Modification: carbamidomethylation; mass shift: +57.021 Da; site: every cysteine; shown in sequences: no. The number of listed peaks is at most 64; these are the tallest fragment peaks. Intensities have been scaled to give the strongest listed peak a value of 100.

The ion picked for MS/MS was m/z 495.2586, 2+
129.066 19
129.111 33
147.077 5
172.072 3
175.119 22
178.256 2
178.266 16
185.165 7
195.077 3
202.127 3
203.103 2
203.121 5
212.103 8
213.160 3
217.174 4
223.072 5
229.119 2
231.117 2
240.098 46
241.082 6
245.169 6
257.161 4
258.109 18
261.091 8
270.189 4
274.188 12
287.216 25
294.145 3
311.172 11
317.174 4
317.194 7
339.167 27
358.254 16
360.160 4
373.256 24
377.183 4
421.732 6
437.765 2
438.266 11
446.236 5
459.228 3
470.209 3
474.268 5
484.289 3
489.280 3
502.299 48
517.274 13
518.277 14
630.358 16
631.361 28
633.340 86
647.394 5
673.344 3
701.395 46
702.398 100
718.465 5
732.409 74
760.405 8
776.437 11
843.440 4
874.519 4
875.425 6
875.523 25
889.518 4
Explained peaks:
175.119 y1
274.188 y2
373.256 y3
502.299 y4
633.340 y5
317.174 y5^2
732.409 y6
258.109 b2
257.161 y2-17
484.289 y4-18
843.440 y7-17
421.732 y7-18^2
240.098 b2-18
241.082 b2-17
339.167 b3-18
470.209 b4-18
203.121 int VM-28
229.119 int EV
231.117 int VM
261.091 int ME
360.160 int VME
459.228 int VMEV
Sequences that fit: {"EQVMEVVR": 0.99}
Formula: C41H72N12O14S | Monoisotopic mass: 988.5012 Da | Mass error: +1.5 ppm | Explained intensity: 45% | Cleavages seen: 6 of 7 | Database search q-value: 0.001 | Source protein: Chaperone protein ClpB (clpB, Q2K3T4) | Location: 740-747 | Taxon: Rhizobium etli | Observed mass: 988.503 Da | Order not fixed by the main ion series: E1-Q2

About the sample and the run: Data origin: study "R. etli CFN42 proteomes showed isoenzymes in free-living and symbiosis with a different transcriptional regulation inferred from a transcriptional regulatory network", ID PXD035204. Organism of origin: Rhizobium etli CFN 42. The protease used was trypsin. Note that the data were acquired on LTQ with HCD fragmentation.